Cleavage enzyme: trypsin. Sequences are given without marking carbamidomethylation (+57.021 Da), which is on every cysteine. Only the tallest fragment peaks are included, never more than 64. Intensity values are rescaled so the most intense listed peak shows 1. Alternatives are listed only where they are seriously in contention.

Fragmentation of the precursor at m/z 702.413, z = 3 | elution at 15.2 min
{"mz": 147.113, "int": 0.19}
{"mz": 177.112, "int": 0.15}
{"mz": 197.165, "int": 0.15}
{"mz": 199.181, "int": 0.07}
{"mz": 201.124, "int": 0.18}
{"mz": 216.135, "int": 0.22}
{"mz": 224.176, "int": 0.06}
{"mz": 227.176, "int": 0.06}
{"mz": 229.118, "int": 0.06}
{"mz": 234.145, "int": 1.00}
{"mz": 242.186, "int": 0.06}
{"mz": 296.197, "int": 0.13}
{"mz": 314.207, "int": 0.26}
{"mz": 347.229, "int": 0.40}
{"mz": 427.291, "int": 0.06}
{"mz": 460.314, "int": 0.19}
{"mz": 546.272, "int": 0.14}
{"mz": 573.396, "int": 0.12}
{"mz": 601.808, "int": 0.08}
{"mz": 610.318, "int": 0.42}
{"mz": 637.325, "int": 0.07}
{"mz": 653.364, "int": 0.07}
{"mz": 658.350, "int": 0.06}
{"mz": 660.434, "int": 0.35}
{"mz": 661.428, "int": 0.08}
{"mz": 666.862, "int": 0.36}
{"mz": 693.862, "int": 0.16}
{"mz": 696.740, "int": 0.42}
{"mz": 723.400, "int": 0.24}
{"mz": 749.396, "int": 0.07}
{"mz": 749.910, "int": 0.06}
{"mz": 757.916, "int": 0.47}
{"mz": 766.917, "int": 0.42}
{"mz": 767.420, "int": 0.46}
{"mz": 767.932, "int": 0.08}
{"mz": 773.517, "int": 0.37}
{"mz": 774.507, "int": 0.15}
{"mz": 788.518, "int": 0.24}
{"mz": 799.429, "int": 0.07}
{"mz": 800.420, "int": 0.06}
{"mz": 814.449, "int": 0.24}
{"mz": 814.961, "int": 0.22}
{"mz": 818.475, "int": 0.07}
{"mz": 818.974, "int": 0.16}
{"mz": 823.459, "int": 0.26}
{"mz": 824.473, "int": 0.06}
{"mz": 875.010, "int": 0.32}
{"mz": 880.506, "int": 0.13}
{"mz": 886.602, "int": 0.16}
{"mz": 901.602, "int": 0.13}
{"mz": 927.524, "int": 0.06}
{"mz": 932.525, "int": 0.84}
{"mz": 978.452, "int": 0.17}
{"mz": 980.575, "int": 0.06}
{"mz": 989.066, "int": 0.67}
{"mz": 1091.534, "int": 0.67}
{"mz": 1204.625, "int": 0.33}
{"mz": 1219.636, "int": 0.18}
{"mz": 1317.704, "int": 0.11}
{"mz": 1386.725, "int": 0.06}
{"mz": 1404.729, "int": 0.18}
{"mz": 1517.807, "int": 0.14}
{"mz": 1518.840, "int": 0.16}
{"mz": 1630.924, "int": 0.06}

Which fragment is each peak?
ion	m/z
y1	147.113
y2	234.145
y3	347.229
y4	460.314
y5	573.396
y6	660.434
y7	773.517
y8	886.602
y14^2	818.475
y15^2	875.010
y16^2	932.525
y17^2	989.066
b2	242.186
b8	927.524
b10	1219.636
b10^2	610.318
b11^2	666.862
b12^2	723.400
b13^2	766.917
b14^2	823.459
y2-18	216.135
b2-18	224.176
b10-17^2	601.808
b11-17^2	658.350
b13-18^2	757.916
b14-18^2	814.449
precursor-17^3	696.740
int. IL-28	199.181
int. LS	201.124
int. IL	227.176
int. LD	229.118
int. ILS-18	296.197
int. ILS	314.207
int. ILSL	427.291
b13^2+i	767.420

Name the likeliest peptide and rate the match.
KLDLTRAEYEILSLLISK
Match probability: 0.99

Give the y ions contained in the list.
y1, y2, y3, y4, y5, y6, y7, y8, y14, y15, y16 and y17.

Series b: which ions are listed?
b2, b8, b10, b11, b12, b13 and b14.